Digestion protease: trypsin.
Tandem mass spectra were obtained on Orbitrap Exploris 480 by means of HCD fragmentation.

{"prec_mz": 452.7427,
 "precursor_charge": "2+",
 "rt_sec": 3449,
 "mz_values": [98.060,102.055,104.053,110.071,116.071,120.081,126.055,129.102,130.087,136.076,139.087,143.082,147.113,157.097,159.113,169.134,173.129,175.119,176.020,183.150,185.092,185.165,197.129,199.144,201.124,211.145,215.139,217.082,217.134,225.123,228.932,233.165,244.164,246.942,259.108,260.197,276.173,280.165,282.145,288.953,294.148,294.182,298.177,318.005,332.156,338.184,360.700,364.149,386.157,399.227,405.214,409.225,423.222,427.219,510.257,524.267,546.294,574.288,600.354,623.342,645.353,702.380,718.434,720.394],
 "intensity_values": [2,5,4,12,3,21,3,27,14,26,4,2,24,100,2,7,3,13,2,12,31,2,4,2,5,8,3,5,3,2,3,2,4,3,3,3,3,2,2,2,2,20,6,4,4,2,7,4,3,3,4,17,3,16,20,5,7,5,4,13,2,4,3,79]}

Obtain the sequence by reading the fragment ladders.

Precursor: m/z 452.7427; charge: 2+; neutral mass: 903.471 Da.

y series from the C-terminal end, starting value H2O + H+ (19.018):
y1 147.113: +128.095 = K
y2 294.182: +147.069 = F
y3 423.222: +129.040 = E
y4 510.257: +87.035 = S
y5 623.342: +113.085 = L/I
y6 720.394: +97.052 = P
Interval from the last y ion to the full peptide (MH+): 184.08 = a gap consistent with P + S

The b series goes from the N-terminus, and its starting value is a proton (1.007):
b2 185.092: +184.085 = a gap consistent with P + S
b3 282.145: +97.053 = P

Putting the steps together: {184.085}PLSEFK. This is not a full sequence. Any L could be I.

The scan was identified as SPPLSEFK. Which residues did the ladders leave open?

SP weighs 184.085, for the gap of 184.085.
Whole peptide: calculated 903.470 Da, measured 903.471.

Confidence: 99%
Peak identities: 102.055 -> immonium E, 120.081 -> immonium F, 129.102 -> y1-H2O, 130.087 -> y1-NH3, 147.113 -> y1, 157.097 -> a2, 173.129 -> internal-LS-CO, 183.150 -> internal-PL-CO, 185.092 -> b2, 201.124 -> internal-LS, 211.145 -> internal-PL, 217.082 -> internal-SE, 276.173 -> y2-H2O, 280.165 -> internal-PLS-H2O, 282.145 -> b3, 294.182 -> y2, 298.177 -> internal-PLS, 360.700 -> y6^2, 364.149 -> internal-SEF, 405.214 -> y3-H2O, 409.225 -> y7^2, 423.222 -> y3, 427.219 -> internal-PLSE, 510.257 -> y4, 574.288 -> internal-PLSEF, 623.342 -> y5, 702.380 -> y6-H2O, 720.394 -> y6